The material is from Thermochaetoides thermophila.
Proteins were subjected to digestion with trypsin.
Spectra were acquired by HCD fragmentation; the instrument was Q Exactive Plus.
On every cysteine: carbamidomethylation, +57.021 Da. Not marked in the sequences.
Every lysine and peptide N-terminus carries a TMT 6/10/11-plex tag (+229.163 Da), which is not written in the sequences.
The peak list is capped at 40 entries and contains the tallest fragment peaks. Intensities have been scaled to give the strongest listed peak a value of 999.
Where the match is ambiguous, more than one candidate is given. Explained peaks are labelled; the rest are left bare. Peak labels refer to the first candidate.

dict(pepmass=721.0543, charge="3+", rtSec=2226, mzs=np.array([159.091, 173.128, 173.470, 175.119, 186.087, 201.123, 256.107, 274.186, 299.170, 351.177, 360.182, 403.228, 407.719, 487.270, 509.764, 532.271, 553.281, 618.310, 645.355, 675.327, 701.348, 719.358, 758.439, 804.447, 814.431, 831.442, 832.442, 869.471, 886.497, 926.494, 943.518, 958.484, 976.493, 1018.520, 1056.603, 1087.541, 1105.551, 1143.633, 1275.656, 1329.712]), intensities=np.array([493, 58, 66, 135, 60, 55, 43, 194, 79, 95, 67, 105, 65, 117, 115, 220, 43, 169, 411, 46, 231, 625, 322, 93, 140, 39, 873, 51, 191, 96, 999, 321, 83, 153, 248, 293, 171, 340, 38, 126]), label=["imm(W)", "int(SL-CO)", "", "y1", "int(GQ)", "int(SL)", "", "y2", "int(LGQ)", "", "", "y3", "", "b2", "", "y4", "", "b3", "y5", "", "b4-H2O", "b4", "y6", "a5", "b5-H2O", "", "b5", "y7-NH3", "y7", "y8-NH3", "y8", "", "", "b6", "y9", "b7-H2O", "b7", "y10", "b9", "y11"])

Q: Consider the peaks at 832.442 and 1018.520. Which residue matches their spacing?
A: That is a gap of 186.078, so it matches tryptophan (W) (residue mass 186.079).

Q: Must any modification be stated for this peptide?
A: No modifications to list.

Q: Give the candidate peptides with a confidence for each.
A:
#1 EQMTIWSLGQLLEEVR (99%)